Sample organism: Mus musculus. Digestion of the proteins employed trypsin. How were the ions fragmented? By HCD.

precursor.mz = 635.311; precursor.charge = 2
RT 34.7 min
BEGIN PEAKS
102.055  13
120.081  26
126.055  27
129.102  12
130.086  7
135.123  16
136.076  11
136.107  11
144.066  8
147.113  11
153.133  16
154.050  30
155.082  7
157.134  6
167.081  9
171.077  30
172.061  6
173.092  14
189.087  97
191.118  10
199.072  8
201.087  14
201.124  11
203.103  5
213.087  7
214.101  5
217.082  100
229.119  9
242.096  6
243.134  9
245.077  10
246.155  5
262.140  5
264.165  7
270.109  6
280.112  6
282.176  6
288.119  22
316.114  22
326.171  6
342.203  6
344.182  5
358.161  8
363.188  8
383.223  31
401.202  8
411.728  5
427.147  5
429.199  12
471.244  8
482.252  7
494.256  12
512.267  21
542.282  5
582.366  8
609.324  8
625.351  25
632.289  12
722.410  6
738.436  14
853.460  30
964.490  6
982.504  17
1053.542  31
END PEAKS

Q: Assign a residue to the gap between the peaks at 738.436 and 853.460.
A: Spacing 115.024 -> aspartate (D), residue mass 115.027.

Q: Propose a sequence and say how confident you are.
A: SEAEDILETEK[Label:13C(6)] (confident)

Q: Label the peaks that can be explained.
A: immonium E = 102.055 | y1-18 = 135.123 | y1-17 = 136.107 | y1 = 153.133 | int(EA-28) = 173.092 | a2 = 189.087 | b2-18 = 199.072 | int(EA) = 201.087 | int(DI-28) = 201.124 | b2 = 217.082 | int(DI) = 229.119 | int(LE) = 243.134 | int(ED) = 245.077 | y2-18 = 264.165 | b3-18 = 270.109 | y2 = 282.176 | b3 = 288.119 | int(AED) = 316.114 | int(LET-18) = 326.171 | int(DIL) = 342.203 | int(LET) = 344.182 | int(EDI) = 358.161 | y3 = 383.223 | int(AEDI) = 429.199 | int(EDIL) = 471.244 | y4-18 = 494.256 | y4 = 512.267 | y5 = 625.351 | y6 = 738.436 | y7 = 853.460 | y8-18 = 964.490 | y8 = 982.504 | y9 = 1053.542

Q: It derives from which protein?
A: Plasminogen receptor (KT) (Plgrkt, Q9D3P8), residues 108 to 118.